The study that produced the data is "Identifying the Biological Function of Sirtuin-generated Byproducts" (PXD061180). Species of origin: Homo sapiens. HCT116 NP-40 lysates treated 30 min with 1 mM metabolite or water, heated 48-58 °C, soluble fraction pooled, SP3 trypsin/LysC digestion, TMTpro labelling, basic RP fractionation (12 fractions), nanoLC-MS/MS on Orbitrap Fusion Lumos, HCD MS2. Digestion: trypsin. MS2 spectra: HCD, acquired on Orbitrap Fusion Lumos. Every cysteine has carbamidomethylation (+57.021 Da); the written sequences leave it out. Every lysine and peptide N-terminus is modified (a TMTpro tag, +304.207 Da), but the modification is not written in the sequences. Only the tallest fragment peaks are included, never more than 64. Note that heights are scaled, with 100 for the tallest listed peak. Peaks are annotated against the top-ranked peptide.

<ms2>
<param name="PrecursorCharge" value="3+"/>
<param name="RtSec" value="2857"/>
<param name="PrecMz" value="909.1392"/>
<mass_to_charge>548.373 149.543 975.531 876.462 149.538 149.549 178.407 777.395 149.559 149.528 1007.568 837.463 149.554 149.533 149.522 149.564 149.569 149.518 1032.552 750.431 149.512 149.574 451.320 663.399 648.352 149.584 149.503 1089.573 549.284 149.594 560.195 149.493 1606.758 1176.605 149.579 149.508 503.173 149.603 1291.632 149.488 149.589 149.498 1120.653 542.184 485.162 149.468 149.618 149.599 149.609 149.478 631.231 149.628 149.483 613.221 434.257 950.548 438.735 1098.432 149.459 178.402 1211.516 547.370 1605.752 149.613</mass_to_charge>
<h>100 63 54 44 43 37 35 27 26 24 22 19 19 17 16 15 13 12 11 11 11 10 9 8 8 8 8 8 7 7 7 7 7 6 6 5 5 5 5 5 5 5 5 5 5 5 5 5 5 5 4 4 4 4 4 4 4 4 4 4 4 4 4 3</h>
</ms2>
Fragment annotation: 451.320 y(1)+; 548.373 y(2)+; 663.399 y(3)+; 750.431 y(4)+; 837.463 y(5)+; 950.548 y(6)+; 1007.568 y(7)+; 1120.653 y(8)+; 434.257 b(1)+; 549.284 b(2)+; 648.352 b(3)+; 777.395 b(4)+; 876.462 b(5)+; 975.531 b(6)+; 1032.552 b(7)+; 1089.573 b(8)+; 1176.605 b(9)+; 1291.632 b(10)+; 1605.752 b(14)+; 1606.758 b(14)+ iso1
Top hit: EDVEVVGGSDGEGAIGLSSDPK
How sure: 99%
PTMs: only the fixed ones; Theoretical neutral mass: 2724.3951 Da; Explained intensity: 42%; Bond coverage: 18 of 21; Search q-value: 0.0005; Species: Homo sapiens; Precursor neutral mass: 2724.396 Da